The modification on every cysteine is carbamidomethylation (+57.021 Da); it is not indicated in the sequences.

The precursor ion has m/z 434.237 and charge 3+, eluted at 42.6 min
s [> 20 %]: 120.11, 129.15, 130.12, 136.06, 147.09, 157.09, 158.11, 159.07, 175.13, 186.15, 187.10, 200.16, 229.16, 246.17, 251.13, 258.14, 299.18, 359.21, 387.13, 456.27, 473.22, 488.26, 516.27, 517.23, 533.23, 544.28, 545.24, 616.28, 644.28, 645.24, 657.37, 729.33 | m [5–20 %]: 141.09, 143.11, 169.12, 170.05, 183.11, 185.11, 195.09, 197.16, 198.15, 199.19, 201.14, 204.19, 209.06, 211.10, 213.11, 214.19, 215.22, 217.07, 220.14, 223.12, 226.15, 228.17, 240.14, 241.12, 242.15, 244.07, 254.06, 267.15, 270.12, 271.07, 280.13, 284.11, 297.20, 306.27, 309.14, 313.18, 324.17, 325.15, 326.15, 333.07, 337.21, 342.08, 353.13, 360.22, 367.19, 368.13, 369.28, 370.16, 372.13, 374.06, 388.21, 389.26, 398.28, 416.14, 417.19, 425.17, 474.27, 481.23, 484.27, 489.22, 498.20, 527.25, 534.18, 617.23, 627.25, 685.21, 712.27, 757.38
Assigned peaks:
129.15,a1
157.09,y1-H2O
158.11,y1-NH3
175.13,y1
240.14,b2-H2O
246.17,y2
258.14,b2
359.21,y3
387.13,b3
388.21,b3 13C
456.27,y4-NH3
473.22,y4
474.27,y4 13C
498.20,b4-H2O
516.27,b4
517.23,b4 13C
544.28,y5
545.24,y5 13C
644.28,b5
645.24,b5 13C
657.37,y6
757.38,b6
Sequence: RTEEQLANIAR
Match probability: 99%
Modified residues: none
Monoisotopic mass: 1299.6895 Da
Intensity explained: 41%
Backbone bonds with an ion: 9 of 10
Precursor neutral mass: 1299.689 Da
Specificity: one end was not made by the enzyme

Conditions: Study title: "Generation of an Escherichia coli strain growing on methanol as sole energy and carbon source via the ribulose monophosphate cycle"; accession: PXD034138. The sample derives from Escherichia coli. Conditions of this sample: material: cells. Proteins were proteolysed with trypsin. Instrument for these spectra: Orbitrap Fusion Lumos. Fragment tolerance: 0.5 m/z.